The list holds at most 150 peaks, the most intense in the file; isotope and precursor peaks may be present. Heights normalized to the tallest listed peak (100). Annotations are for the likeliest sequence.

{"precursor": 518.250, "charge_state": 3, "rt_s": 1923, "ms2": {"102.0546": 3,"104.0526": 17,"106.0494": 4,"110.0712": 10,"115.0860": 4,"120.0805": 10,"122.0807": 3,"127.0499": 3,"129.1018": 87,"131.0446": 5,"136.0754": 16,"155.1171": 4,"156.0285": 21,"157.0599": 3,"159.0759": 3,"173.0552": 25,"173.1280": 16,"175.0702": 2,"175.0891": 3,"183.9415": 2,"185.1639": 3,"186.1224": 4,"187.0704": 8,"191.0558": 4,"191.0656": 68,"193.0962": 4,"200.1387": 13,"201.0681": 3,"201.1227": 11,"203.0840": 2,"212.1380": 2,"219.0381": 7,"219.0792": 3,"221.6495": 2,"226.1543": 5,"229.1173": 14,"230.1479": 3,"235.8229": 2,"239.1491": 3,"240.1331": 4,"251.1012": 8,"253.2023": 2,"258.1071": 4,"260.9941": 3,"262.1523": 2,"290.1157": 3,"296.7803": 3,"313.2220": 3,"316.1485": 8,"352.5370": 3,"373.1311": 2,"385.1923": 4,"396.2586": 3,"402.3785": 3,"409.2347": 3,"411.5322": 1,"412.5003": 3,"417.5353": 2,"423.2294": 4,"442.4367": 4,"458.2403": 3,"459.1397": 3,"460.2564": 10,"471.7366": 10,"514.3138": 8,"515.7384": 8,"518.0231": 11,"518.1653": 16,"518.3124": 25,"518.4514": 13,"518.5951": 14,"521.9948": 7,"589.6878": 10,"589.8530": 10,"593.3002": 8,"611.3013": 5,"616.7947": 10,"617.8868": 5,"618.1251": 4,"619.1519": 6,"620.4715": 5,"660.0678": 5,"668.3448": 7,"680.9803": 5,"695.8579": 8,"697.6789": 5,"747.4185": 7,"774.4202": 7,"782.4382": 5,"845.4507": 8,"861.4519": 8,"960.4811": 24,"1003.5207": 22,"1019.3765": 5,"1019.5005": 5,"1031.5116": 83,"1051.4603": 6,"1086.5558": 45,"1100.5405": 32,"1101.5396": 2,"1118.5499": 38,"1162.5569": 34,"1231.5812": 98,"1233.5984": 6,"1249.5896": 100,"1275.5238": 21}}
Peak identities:
immonium E: 102.0546
immonium M: 104.0526
int. GE-CO: 159.0759
y2-H2O: 173.0552
int. SL-CO: 173.1280
int. AM-CO: 175.0891
int. KG: 186.1224
int. GE: 187.0704
y2: 191.0656
b2: 200.1387
int. MS-H2O: 201.0681
int. SL: 201.1227
int. AM: 203.0840
int. MS: 219.0792
int. LD: 229.1173
int. GEA: 258.1071
int. AMS: 290.1157
b3: 313.2220
int. SLD: 316.1485
int. GEAD: 373.1311
b4-CH4SO: 396.2586
b8++: 423.2294
b4: 460.2564
b9-H2O++: 471.7366
b7: 774.4202
b8: 845.4507
b9: 960.4811
a10: 1003.5207
b10: 1031.5116
b11: 1162.5569
b12-H2O: 1231.5812
b12: 1249.5896
Peptide: AKIM[+15.9949]KGEADAMSLDG, confident
PTMs: oxidation on M4
Calculated mass: 1551.7273 Da
Matched intensity: 49%
Bond coverage: 10 of 14
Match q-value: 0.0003
Organism: Bos taurus
Order not fixed by the main ion series: A1-K2, K5-E7, D14-G15

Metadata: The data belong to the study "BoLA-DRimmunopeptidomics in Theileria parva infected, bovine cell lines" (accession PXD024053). Organism: Bos taurus. Protease digestion: not performed.